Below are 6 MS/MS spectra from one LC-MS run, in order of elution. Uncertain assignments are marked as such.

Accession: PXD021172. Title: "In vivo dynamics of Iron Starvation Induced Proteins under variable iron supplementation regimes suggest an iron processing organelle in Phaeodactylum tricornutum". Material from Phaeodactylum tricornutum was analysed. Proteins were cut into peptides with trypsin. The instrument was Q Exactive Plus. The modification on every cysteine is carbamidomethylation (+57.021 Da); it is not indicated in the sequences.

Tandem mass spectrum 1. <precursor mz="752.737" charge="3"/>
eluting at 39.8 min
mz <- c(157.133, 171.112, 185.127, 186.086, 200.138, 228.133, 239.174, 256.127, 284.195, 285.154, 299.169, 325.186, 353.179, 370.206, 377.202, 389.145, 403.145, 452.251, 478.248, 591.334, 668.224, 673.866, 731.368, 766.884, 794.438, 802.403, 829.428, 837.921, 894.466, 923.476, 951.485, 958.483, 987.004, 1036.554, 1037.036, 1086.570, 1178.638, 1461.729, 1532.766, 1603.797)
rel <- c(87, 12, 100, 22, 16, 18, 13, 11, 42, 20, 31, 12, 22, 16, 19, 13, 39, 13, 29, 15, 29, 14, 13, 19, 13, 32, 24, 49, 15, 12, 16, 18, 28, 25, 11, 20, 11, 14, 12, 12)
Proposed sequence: ALVANLAAANNFKETHLTTEK 99%
Chemical formula: C99H162N28O32; Intensity explained: 76%; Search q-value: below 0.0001
Peak identities: a2 at 157.133; int(VA) at 171.112; b2 at 185.127; int(AN) at 186.086; int(NL-28) at 200.138; int(NL) at 228.133; b3 at 284.195; int(VAN) at 285.154; int(ANL) at 299.169; int(ANLA) at 370.206; y3 at 377.202; b5-17 at 452.251; y4 at 478.248; y5 at 591.334; y12(2+) at 731.368; y13(2+) at 766.884; y14(2+) at 802.403; y7 at 829.428; y15(2+) at 837.921; y16(2+) at 894.466; y17(2+) at 951.485; y8 at 958.483; y18(2+) at 987.004; y9 at 1086.570; y12 at 1461.729; y13 at 1532.766; y14 at 1603.797

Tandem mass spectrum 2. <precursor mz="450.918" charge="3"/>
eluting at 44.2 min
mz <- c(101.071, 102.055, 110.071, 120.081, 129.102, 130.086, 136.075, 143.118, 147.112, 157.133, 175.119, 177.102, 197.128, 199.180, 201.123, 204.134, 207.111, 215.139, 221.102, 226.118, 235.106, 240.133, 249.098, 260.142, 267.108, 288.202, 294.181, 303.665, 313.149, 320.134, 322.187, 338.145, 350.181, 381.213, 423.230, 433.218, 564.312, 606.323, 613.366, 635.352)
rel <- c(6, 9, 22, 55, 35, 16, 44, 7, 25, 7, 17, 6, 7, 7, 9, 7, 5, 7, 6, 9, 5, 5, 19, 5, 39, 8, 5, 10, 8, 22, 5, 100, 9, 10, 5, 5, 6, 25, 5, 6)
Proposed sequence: EKGIGFLPQSFK 90%
Chemical formula: C64H99N15O17; Intensity explained: 34%; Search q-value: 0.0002
Peak identities: imm Q at 101.071; a1 at 102.055; imm F at 120.081; y1-18 at 129.102; y1-17 at 130.086; y1 at 147.112; b2-18 at 240.133; y2 at 294.181; y5(2+) at 303.665; int(PQS) at 313.149; y3 at 381.213; y5 at 606.323

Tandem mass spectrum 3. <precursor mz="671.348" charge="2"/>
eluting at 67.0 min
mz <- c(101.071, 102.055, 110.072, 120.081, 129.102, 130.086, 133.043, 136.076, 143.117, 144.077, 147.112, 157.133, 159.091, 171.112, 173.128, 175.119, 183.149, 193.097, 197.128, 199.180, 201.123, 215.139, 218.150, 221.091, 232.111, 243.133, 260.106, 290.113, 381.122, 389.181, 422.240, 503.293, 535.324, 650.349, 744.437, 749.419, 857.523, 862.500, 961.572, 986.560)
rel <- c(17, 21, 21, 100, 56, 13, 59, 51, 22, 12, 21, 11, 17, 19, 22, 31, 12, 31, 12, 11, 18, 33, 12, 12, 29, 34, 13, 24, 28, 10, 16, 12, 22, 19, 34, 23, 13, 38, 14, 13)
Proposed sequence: GYCVLVDLGFAK 99%
Chemical formula: C62H96N14O17S; Intensity explained: 63%; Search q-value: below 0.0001
Peak identities: imm F at 120.081; y1-18 at 129.102; y1-17 at 130.086; imm C(cam) at 133.043; imm Y at 136.076; int(LG-28) at 143.117; y1 at 147.112; int(LG) at 171.112; a2 at 193.097; y2-17 at 201.123; y2 at 218.150; b2 at 221.091; int(CV-28) at 232.111; int(CV) at 260.106; b3 at 381.122; y4 at 422.240; y5 at 535.324; y6 at 650.349; y7 at 749.419; y8 at 862.500; y9 at 961.572

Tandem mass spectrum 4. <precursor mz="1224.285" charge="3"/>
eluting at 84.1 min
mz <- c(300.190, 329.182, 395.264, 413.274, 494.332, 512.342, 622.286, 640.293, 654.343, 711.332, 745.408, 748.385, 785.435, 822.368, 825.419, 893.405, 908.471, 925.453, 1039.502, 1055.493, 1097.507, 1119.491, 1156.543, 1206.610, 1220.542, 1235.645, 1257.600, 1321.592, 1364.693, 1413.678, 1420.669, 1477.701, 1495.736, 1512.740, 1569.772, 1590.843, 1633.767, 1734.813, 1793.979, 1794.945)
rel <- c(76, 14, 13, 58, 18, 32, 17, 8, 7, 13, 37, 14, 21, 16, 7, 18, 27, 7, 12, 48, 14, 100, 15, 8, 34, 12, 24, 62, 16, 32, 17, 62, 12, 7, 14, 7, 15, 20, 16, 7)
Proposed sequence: SVILVGDTPDDIQAAISAGITGVGVTTPEAAEM[Oxidation]QEAK 90%
Chemical formula: C156H260N40O59S; Intensity explained: 77%; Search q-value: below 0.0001
Peak identities: b3 at 300.190; y3-18 at 329.182; b4-18 at 395.264; b4 at 413.274; b5-18 at 494.332; b5 at 512.342; y5 at 622.286; int(PDDIQA) at 640.293; b8 at 785.435; y7 at 822.368; y8 at 893.405; y10-64 at 1055.493; y10 at 1119.491; y11-64 at 1156.543; y11 at 1220.542; y12 at 1321.592; y14-64 at 1413.678; y13 at 1420.669; y14 at 1477.701; b15 at 1495.736; y15-64 at 1512.740; y16-64 at 1569.772; b16-18 at 1590.843; y16 at 1633.767; y17 at 1734.813

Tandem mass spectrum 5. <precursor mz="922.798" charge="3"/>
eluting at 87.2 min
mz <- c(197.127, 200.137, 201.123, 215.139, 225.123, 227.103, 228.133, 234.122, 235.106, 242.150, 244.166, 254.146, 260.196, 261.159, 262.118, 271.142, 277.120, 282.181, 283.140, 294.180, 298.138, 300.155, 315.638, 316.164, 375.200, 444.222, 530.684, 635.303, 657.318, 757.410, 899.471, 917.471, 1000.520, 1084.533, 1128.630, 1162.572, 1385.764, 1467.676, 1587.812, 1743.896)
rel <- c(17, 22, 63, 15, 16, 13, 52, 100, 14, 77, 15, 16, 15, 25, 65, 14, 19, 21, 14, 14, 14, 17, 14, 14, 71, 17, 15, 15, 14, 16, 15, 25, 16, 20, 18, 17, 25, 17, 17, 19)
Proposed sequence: NFLSVADFEGVSDAWVLQYEHLVK 90%
Chemical formula: C129H188N30O38; Intensity explained: 34%; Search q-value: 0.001
Peak identities: a2 at 234.122; b2 at 262.118; b3 at 375.200; b4-18 at 444.222; y7-17 at 899.471; y9 at 1128.630; y11 at 1385.764; y13 at 1587.812; y15 at 1743.896

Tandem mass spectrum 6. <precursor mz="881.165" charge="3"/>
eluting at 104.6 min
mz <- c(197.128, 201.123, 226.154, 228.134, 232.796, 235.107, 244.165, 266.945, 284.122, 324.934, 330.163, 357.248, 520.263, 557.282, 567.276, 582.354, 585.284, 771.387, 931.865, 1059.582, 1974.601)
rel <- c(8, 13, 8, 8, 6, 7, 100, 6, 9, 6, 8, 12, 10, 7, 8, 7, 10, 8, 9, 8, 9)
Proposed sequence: SIEATTPALSGYVTALQLVQQLIPK 60%
Peak identities: b2 at 201.123; y2-18 at 226.154; int(VQ) at 228.134; y2 at 244.165; b3 at 330.163; y3 at 357.248; b6-18 at 585.284; b8 at 771.387